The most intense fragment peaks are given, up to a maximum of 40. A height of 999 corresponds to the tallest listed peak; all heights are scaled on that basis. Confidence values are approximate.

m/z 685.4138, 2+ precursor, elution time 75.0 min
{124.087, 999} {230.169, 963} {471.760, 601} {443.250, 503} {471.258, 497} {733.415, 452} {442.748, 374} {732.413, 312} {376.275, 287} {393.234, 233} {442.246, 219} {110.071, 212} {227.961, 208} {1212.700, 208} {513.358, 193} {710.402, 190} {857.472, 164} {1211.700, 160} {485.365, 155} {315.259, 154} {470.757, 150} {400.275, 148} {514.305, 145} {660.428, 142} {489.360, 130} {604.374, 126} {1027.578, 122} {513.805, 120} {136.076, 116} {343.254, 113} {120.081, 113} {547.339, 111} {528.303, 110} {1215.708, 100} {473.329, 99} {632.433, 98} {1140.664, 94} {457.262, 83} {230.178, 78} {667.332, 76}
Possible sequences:
1. [TMT6plex]-LGLFYGNK[TMT6plex] (99%)
Chemical formula: C60[13C]8H106N12[15N]2O15; Matched intensity: 33%; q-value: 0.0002; Residues the ladder does not order: G6-N7
Interpreted peaks: 120.081 (imm. F), 136.076 (imm. Y), 230.169 (intact tag), 315.259 (a1), 343.254 (b1), 376.275 (y1), 400.275 (b2), 485.365 (a3), 513.358 (b3), 547.339 (y3), 632.433 (a4), 660.428 (b4), 710.402 (y4), 857.472 (y5), 1027.578 (y7)

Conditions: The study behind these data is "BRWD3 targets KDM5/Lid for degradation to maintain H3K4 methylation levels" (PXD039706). Sample source (organism): Drosophila melanogaster. Recorded for this sample: material: embryos; time: 18-24 h after egg laying; extract: anti-HA immunoprecipitation; mixed conditions: BRWD3-HA IP and Oregon-R control IP, 3 replicates each. The peptides come from proteins digested with trypsin. The instrument was Orbitrap Fusion, and the fragmentation method was HCD.